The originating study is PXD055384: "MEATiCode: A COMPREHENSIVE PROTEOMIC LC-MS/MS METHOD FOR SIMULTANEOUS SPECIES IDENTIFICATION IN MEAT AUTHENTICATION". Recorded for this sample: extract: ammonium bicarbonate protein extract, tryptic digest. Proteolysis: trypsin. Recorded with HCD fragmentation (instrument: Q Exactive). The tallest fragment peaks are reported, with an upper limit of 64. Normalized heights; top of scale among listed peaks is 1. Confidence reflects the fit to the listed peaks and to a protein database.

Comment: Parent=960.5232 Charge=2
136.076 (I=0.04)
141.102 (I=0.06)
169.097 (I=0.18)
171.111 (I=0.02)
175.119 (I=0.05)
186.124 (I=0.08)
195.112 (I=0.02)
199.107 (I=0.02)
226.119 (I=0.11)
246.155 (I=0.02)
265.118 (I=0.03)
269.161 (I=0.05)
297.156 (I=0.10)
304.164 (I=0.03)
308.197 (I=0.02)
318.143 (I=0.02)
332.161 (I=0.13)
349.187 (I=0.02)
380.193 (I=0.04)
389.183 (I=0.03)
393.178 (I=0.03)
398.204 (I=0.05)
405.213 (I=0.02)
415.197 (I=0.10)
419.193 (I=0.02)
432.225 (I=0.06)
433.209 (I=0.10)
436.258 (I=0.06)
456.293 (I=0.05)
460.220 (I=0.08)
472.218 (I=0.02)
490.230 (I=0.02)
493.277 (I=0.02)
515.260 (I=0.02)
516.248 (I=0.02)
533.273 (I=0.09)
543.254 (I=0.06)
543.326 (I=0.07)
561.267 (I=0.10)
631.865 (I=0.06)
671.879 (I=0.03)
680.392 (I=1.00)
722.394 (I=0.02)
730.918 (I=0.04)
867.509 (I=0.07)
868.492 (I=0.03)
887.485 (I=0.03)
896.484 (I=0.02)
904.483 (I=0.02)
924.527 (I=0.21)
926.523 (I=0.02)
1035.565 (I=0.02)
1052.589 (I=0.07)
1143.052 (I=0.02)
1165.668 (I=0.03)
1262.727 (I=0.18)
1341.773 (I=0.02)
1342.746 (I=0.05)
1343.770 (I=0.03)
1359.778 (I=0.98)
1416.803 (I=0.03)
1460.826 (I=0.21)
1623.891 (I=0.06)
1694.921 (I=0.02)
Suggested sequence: GAPAYTPPLQGPQVSPLAR
Reliability: very strong
Other contenders: none close
Modified residues: none; Chemical formula: C87H138N24O25; Calculated monoisotopic mass: 1919.0265 Da; Matched intensity: 87%; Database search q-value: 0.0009; Residues the ladder does not order: G1-P3, P12-V14, P16-L17
Assignments:
y1: 175.119
y2: 246.155
y4: 456.293
y5: 543.326
y8: 867.509
y9: 924.527
y10: 1052.589
y11: 1165.668
y12: 1262.727
y12++: 631.865
y13: 1359.778
y13++: 680.392
y14: 1460.826
y14++: 730.918
y15: 1623.891
y16: 1694.921
b3: 226.119
b4: 297.156
b5: 460.220
b6: 561.267
y10-NH3: 1035.565
y13-H2O: 1341.773
y13-NH3: 1342.746
y13-NH3++: 671.879
y17-H2O++: 887.485
b6-H2O: 543.254
a4: 269.161
a5: 432.225
a6: 533.273
internal AP-CO: 141.102
internal AP: 169.097
internal TP-CO: 171.111
internal PP: 195.112
internal TP: 199.107
internal YT: 265.118
internal PPL: 308.197
internal PAY: 332.161
internal PAYT: 433.209
internal PPLQ: 436.258
internal PPLQG: 493.277
immonium Y: 136.076